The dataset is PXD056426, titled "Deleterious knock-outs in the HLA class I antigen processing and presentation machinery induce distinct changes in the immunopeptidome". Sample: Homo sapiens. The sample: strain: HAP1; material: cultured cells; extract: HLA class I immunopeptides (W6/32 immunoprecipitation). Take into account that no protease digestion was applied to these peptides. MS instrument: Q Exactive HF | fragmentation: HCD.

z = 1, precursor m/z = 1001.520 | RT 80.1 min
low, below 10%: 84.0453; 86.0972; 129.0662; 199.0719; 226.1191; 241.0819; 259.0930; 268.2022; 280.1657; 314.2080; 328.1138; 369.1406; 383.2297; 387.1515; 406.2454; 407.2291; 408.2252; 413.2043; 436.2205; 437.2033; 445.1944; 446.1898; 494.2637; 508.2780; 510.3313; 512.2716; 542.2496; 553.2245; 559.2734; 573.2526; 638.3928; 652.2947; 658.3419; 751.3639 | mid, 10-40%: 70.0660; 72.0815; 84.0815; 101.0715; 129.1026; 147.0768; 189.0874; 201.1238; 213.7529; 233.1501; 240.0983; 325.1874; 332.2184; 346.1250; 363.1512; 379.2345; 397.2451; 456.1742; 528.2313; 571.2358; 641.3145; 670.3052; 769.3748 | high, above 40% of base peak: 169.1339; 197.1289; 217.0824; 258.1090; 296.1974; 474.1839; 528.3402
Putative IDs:
- SEEQPVVTL | secure, 99%
Modifications: none
Molecular formula: C43H72N10O17
Calculated monoisotopic mass: 1000.5077 Da
Bond coverage: 6 of 8
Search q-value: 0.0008
Organism: Homo sapiens
Neutral mass: 1000.513 Da
Fragment ions:
ion	m/z
y2	233.15
y3	332.22
y5	528.34
b2	217.08
b3	346.13
b4	474.18
b5	571.24
b6	670.31
b7	769.37
y3-H2O	314.21
y5-H2O	510.33
y6-H2O	638.39
b4-H2O	456.17
b5-H2O	553.22
b6-H2O	652.29
b7-H2O	751.36
a2	189.09
a4	446.19
internal PVV	296.20
internal QPV	325.19
internal EEQ-H2O	369.14
internal EEQ	387.15
internal PVVT	397.25
imm. P	70.07
imm. V	72.08
imm. E-H2O	84.05
imm. L/I	86.10
imm. Q	101.07